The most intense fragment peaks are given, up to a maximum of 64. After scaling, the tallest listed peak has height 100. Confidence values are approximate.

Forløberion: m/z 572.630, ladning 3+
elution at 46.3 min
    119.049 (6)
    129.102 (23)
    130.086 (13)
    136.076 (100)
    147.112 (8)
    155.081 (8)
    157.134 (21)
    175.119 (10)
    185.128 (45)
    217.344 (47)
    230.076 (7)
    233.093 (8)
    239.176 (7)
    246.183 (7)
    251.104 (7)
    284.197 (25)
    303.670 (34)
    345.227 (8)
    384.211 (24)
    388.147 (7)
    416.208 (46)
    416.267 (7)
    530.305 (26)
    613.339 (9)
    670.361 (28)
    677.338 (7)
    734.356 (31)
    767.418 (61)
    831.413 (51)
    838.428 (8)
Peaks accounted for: [(175.119, "y1 +R"), (345.227, "y3 +AV"), (530.305, "y5 +NA"), (677.338, "y6 +M(ox)"), (734.356, "y7 +G"), (831.413, "y8 +P"), (416.208, "y8²⁺"), (185.128, "b2 +IA"), (284.197, "b3 +V"), (613.339, "y6-CH4SO"), (670.361, "y7-CH4SO"), (767.418, "y8-CH4SO"), (384.211, "y8-CH4SO²⁺"), (157.134, "a2"), (155.081, "internal PG"), (230.076, "internal GGD")]
Candidate sequences:
1) IAVLTSGGDAPGM(ox)NAAVR - confident
Modified residues: oxidation on M13
Elemental formula: C71H122N22O25S
Bond coverage: 8 of 17
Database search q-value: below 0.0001
Measured neutral mass: 1714.868 Da

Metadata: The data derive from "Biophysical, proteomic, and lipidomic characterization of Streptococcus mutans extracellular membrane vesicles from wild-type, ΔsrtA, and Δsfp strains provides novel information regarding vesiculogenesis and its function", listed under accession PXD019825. Species of origin: Streptococcus mutans serotype C. Sample details: material: cytoplasmic membrane; medium: Terleckyj defined medium; genotype: wild type. Proteolysis was carried out with trypsin. Note that the instrument was Q Exactive HF.